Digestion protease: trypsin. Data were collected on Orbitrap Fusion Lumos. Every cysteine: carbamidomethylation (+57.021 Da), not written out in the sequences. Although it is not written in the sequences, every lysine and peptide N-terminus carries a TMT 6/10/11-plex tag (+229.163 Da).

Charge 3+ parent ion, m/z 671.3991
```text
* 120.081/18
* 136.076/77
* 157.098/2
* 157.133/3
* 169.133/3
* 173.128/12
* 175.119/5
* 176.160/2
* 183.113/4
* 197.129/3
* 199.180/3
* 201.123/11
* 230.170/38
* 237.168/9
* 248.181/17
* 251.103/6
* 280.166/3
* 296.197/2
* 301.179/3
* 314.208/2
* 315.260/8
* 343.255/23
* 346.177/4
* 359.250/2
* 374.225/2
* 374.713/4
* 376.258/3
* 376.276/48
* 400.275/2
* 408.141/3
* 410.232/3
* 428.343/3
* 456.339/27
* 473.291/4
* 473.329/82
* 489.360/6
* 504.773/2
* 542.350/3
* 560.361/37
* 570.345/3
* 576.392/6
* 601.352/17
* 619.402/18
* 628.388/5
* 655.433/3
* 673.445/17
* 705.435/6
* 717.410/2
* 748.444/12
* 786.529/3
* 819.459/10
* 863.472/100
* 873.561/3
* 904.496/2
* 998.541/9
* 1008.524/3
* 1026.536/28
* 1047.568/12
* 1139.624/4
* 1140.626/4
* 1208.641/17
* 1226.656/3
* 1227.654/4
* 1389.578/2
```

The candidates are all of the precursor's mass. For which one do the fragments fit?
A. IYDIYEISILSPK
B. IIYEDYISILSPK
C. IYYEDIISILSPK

B, that is, IIYEDYISILSPK. Matches among the b and y ions: 11 for A, 15 for B and 11 for C.

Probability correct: 99%
Fragment assignments: 136.076 [imm(Y)], 173.128 [int. IS-CO], 183.113 [int. IS-H2O], 201.123 [int. IS], 230.170 [intact tag], 237.168 [y2 2+], 296.197 [int. ISI-H2O], 314.208 [int. ISI], 315.260 [a1], 343.255 [b1], 359.250 [y1-NH3], 376.276 [y1], 408.141 [int. YED], 428.343 [a2], 456.339 [b2], 473.329 [y2], 542.350 [y3-H2O], 560.361 [y3], 619.402 [b3], 655.433 [y4-H2O], 673.445 [y4], 748.444 [b4], 786.529 [y5], 863.472 [b5], 873.561 [y6], 998.541 [a6], 1008.524 [b6-H2O], 1026.536 [b6], 1139.624 [b7], 1140.626 [b7 isotope], 1208.641 [b8-H2O], 1226.656 [b8], 1227.654 [b8 isotope]